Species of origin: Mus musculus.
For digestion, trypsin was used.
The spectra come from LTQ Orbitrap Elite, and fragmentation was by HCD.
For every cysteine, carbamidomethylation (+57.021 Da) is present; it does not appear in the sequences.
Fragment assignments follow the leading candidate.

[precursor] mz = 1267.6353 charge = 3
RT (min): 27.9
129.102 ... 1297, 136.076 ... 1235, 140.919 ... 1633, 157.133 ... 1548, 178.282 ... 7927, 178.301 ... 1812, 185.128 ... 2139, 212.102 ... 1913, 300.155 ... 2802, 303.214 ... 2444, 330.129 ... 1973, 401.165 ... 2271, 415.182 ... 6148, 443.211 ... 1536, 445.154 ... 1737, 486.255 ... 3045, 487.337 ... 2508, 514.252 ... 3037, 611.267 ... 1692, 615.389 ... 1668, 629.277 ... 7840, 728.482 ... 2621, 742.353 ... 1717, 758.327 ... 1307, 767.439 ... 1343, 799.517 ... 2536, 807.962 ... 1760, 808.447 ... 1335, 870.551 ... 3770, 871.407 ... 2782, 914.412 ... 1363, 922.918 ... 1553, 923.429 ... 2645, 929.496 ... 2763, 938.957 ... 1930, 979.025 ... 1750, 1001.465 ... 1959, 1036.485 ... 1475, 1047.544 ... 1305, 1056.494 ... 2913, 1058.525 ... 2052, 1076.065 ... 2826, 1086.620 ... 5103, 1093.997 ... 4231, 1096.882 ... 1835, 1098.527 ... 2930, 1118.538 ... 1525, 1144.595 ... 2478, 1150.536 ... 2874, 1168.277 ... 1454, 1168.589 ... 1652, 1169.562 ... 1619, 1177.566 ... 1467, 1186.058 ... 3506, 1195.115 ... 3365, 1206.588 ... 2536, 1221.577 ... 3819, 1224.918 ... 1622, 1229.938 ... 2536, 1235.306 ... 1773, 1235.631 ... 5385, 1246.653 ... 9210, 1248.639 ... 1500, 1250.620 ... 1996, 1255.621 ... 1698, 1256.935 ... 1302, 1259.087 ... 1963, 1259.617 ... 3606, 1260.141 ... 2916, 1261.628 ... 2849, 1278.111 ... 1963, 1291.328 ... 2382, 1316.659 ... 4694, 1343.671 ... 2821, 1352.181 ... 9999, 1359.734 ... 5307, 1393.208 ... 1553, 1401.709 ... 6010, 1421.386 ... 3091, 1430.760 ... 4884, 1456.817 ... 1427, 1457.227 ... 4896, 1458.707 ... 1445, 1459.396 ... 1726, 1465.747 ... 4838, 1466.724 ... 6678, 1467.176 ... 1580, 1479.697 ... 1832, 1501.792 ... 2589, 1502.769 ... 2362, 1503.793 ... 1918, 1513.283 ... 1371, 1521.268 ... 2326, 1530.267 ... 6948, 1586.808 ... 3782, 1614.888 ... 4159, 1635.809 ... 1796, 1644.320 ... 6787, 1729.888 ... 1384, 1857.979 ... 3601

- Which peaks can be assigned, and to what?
  y1-H2O 129.102 | a2 157.133 | b2 185.128 | b3 300.155 | y2 303.214 | internal DDV 330.129 | internal ADDV 401.165 | b4 415.182 | internal DVDL 443.211 | internal DDVD 445.154 | a5 486.255 | y4 487.337 | b5 514.252 | b6-H2O 611.267 | y5 615.389 | b6 629.277 | y6 728.482 | b7 742.353 | y7 799.517 | y15++ 807.962 | y8 870.551 | b8 871.407 | b17-NH3++ 914.412 | b17++ 922.918 | y18++ 929.496 | y19++ 979.025 | b20++ 1036.485 | y20++ 1047.544 | y21++ 1076.065 | y10 1086.620 | b21++ 1093.997 | b10 1098.527 | y22++ 1144.595 | b22++ 1150.536 | b11 1169.562 | b23++ 1186.058 | y23++ 1195.115 | b24++ 1221.577 | y35+++ 1229.938 | y11 1246.653 | y24-H2O++ 1250.620 | precursor-H2O+++ 1261.628 | b25++ 1278.111 | y25++ 1316.659 | y26-NH3++ 1343.671 | y26++ 1352.181 | y12 1359.734 | y27-NH3++ 1393.208 | y27++ 1401.709 | y13 1430.760 | y28-NH3++ 1457.227 | y28++ 1465.747 | y14 1501.792 | y29-H2O++ 1521.268 | y29++ 1530.267 | y30++ 1586.808 | y15 1614.888 | y31-NH3++ 1635.809 | y31++ 1644.320 | y18 1857.979

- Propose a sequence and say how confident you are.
  LADDVDLEQVANETHGHVGADLAALCSEAALQAIRK, probability 99%